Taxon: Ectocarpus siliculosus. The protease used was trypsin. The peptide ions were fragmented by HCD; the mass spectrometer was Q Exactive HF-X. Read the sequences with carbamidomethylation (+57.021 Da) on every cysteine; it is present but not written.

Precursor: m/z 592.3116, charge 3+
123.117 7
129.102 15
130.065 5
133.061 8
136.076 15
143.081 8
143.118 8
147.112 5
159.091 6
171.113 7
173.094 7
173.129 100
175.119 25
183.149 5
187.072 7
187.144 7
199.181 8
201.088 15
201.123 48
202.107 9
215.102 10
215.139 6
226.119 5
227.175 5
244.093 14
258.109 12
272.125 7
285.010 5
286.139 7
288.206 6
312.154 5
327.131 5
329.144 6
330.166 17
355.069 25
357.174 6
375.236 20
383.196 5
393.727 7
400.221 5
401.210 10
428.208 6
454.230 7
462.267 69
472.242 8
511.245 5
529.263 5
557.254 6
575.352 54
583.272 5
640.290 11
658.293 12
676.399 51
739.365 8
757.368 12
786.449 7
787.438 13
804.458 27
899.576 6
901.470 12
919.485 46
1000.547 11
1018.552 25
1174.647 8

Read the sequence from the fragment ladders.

With m/z 592.3116 and charge 3+, the precursor has a neutral mass of 1773.913 Da.

y series, C-terminal end first, starting from the mass of water plus a proton (19.018):
y1 175.119: +156.101 = R
y2 288.206: +113.087 = L/I
y3 375.236: +87.030 = S
y4 462.267: +87.031 = S
y5 575.352: +113.085 = L/I
y6 676.399: +101.047 = T
y7 804.458: +128.059 = Q
y8 919.485: +115.027 = D
y9 1018.552: +99.067 = V
y? 1174.647: +156.095 = a mass that would fit R, or G + V
Last y ion to MH+: 600.27 = a gap (residues unknown)

With a proton (1.007) as the starting point, the b ladder from the N-terminus reads:
b2 201.123: +200.116 = a mass that would fit L/I + S, or T + V
b3 330.166: +129.043 = E
b5 472.242: +142.076 = possibly A + A
b? 757.368: +285.126 = a mass that would fit E + R

From b 472.242, y 1174.647 and the neutral mass: 129.04 = E

Putting the steps together: [200.116 Da]E[142.076 Da]E[156.095 Da]VDQTLSSLR. This is not a full sequence. L = Leu or Ile.

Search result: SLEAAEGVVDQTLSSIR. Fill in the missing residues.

- SL: calculated 200.116, observed 200.116
- AA: calculated 142.074, observed 142.076
- GV: calculated 156.090, observed 156.095
Whole peptide: calculated 1773.911 Da, measured 1773.913.

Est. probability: 0.99
Peaks accounted for: internal-AA (143.081); internal-EA-CO (173.094); a2 (173.129); y1 (175.119); internal-EG (187.072); internal-TL-CO (187.144); internal-EA (201.088); b2 (201.123); internal-VD (215.102); internal-TL (215.139); internal-DQ (244.093); internal-AEG (258.109); internal-EAA (272.125); internal-EGV (286.139); y2 (288.206); b3-H2O (312.154); internal-AAEG (329.144); b3 (330.166); internal-AEGV (357.174); y3 (375.236); b4-H2O (383.196); y7-H2O^2 (393.727); b5-H2O (454.230); y4 (462.267); b5 (472.242); y5 (575.352); b6-H2O (583.272); b7-H2O (640.290); y6 (676.399); b8-H2O (739.365); b8 (757.368); y7-H2O (786.449); y7-NH3 (787.438); y7 (804.458); y8-H2O (901.470); y8 (919.485); y9-H2O (1000.547); y9 (1018.552); y11 (1174.647)